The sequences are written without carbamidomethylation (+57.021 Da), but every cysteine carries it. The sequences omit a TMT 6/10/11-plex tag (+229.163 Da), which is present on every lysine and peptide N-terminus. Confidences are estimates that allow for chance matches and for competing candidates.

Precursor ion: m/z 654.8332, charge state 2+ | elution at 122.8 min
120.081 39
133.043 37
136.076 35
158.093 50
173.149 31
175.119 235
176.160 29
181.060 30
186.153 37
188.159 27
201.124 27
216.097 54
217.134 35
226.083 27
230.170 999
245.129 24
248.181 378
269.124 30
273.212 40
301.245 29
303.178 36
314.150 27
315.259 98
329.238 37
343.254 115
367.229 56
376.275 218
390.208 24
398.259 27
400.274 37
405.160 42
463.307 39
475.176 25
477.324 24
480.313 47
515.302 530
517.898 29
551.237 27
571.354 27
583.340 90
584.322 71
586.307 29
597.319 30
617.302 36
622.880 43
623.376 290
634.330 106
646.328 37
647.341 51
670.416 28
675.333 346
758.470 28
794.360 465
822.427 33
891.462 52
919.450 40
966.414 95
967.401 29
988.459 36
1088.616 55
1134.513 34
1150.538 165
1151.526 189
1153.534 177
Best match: IGN(+0.98)CPFSQR, 99%
Bond coverage: 7 of 8 | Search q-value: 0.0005 | Order not fixed by the main ion series: P5-F6
Marked peaks: 230.17 = intact tag; 515.30 = b(3); 794.36 = y(6); 675.33 = b(4); 175.12 = y(1); 343.25 = b(1); 634.33 = y(5); 315.26 = a(1); 966.41 = y(8); 891.46 = a(6); 647.34 = a(4); 158.09 = y(1)-17; 405.16 = CPF internal; 919.45 = b(6); 120.08 = imm F; 133.04 = imm C(cam); 400.27 = b(2); 303.18 = y(2); 617.30 = y(5)-17; 390.21 = y(3)

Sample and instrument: Taxon: Homo sapiens. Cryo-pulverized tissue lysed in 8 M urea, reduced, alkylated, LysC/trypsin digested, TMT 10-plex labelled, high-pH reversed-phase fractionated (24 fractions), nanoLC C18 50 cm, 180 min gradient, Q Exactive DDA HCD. Sample conditions: material: lung tissue; clinical group: never-smoker lung adenocarcinoma without EGFR or ALK alteration; extract: tryptic peptides, high-pH reversed-phase fraction, global proteome; fraction: 18. Proteins were subjected to digestion with trypsin. Spectra were acquired by HCD fragmentation; the instrument was Q Exactive.